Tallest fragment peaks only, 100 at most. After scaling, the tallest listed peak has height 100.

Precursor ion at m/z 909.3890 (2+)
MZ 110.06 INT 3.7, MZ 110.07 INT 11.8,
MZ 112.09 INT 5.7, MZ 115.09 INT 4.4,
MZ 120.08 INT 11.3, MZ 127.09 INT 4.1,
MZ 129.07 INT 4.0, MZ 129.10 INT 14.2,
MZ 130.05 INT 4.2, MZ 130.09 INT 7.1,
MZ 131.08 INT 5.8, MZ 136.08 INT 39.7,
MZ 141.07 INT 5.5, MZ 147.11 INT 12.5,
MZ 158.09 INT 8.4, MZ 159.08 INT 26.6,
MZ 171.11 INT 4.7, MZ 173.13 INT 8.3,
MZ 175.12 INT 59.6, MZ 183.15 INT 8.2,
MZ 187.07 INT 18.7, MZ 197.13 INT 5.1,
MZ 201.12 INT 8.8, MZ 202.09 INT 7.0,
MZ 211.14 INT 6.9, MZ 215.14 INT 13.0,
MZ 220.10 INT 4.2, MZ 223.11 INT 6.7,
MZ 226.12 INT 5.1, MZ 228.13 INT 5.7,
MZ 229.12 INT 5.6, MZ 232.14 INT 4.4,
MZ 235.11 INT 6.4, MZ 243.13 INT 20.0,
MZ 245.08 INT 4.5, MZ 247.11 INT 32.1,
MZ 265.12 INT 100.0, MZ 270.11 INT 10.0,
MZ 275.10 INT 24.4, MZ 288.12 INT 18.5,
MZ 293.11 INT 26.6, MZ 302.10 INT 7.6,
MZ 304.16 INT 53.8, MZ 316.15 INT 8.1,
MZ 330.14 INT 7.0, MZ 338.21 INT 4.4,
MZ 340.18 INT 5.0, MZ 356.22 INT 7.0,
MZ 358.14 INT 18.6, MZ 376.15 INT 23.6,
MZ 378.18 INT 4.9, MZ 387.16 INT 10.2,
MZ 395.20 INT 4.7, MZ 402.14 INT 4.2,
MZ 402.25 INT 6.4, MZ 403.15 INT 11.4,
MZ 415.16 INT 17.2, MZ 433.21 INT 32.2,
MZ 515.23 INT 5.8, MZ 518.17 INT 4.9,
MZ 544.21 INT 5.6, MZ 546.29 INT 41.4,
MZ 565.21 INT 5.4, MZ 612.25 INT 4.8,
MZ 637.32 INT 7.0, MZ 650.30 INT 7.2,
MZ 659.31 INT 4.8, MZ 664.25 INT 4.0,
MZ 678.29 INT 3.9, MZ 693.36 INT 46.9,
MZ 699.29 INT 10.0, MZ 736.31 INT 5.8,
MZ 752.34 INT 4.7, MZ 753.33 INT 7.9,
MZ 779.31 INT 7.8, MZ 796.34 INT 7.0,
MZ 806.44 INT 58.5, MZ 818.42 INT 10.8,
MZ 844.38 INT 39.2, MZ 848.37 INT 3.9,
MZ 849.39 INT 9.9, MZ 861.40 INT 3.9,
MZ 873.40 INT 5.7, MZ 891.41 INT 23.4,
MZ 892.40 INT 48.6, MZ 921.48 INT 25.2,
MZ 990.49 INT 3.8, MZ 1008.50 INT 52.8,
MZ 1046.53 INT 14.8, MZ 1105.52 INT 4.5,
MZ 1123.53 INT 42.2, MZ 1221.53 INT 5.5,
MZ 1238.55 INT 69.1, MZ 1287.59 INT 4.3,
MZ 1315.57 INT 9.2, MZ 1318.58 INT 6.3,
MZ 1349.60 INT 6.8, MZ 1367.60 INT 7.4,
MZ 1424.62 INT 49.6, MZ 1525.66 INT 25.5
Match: EYTGEDDSDLFLEER
Certainty: high
PTMs: none | Error: -0.3 ppm | Backbone bonds with an ion: 13 of 14 | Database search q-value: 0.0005 | Protein's organism: Spodoptera frugiperda | Residues whose order the peaks leave open: E1-Y2
Matched peaks: 175.12 is y(1) +R | 304.16 is y(2) +E | 433.21 is y(3) +E | 546.29 is y(4) +L | 693.36 is y(5) +F | 806.44 is y(6) +L | 921.48 is y(7) +D | 1008.50 is y(8) +S | 1123.53 is y(9) +D | 1238.55 is y(10) +D | 1367.60 is y(11) +E | 1424.62 is y(12) +G | 1525.66 is y(13) +T | 293.11 is b(2) +EY | 158.09 is y(1)-NH3 | 990.49 is y(8)-H2O | 1105.52 is y(9)-H2O | 1221.53 is y(10)-NH3 | 275.10 is b(2)-H2O | 376.15 is b(3)-H2O | 265.12 is a(2) | 131.08 is internal TG-CO | 141.07 is internal TG-H2O | 159.08 is internal TG | 187.07 is internal GE | 201.12 is internal DL-CO | 215.14 is internal LE-CO | 229.12 is internal DL | 243.13 is internal LE | 245.08 is internal ED | 270.11 is internal TGE-H2O | 288.12 is internal TGE | 302.10 is internal GED | 316.15 is internal SDL | 403.15 is internal TGED | 112.09 is imm R-NH3 | 120.08 is imm F | 136.08 is imm Y

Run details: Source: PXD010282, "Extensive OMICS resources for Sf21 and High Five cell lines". The study's record names Spodoptera frugiperda and Trichoplusia ni. Sample details: strain: Sf21; material: cells; extract: tryptic peptides, high pH reversed-phase prefractionated; method: MaxQuant Andromeda peak list, HCD FTMS. Protease for the digest: trypsin. Fragments with a clear isotope pattern were recalculated as singly charged ions.